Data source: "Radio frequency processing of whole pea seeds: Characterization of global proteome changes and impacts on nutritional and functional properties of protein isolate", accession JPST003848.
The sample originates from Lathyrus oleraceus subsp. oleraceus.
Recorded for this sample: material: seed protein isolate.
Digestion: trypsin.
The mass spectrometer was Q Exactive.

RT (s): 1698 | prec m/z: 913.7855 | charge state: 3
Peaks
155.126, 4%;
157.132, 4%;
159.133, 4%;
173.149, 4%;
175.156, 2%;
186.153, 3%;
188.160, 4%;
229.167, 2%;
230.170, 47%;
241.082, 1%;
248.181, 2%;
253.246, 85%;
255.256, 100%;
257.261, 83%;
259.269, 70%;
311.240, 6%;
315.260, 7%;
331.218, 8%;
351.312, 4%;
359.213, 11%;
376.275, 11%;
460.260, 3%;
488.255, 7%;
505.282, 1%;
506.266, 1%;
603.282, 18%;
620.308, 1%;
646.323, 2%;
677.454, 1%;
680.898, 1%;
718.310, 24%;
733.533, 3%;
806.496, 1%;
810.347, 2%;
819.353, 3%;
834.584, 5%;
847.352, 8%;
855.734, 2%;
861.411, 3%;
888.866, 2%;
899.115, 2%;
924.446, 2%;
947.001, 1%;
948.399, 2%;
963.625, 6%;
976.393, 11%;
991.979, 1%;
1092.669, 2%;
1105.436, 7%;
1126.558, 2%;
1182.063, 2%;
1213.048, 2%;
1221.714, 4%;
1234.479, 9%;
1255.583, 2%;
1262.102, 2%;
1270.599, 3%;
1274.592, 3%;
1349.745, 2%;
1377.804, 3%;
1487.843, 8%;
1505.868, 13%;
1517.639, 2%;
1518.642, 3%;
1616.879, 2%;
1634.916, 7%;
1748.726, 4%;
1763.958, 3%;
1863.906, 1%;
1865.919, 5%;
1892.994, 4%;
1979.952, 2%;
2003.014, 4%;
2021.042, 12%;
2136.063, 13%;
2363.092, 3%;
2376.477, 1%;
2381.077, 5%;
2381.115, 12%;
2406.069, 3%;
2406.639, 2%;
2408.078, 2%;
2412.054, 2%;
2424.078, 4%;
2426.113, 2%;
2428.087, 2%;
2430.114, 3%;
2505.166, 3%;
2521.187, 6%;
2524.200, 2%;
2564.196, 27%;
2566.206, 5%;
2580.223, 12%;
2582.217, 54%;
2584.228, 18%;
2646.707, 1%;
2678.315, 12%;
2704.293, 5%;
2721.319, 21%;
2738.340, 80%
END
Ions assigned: cleaved tag (230.170) | b4 (718.310) | b3 (603.282) | y8 (1505.868) | y15 (2381.115) | b6 (976.393) | y1 (376.275) | b1 (359.213) | b8 (1234.479) | b5 (847.352) | a1 (331.218) | b7 (1105.436) | b2 (488.255) | y9 (1634.916) | y4 (963.625) | y3 (834.584) | y11 (1892.994) | y6 (1221.714) | y10 (1763.958) | a2 (460.260) | y2 (733.533) | a5 (819.353) | y7 (1377.804) | b10 (1518.642) | a6 (948.399) | b12^2 (888.866) | y15-18^2 (1182.063) | y5 (1092.669) | y14^2 (1126.558) | y7-17^2 (680.898) | y11^2 (947.001)
Hits:
1. (+229.16)-EEDDEEEEQREEETK(+229.16)K(+229.16) (prob. 99%)
Calculated monoisotopic mass: 2738.3339 Da
Matched intensity: 25%
Bonds covered: 15 of 15
Measured neutral mass: 2738.335 Da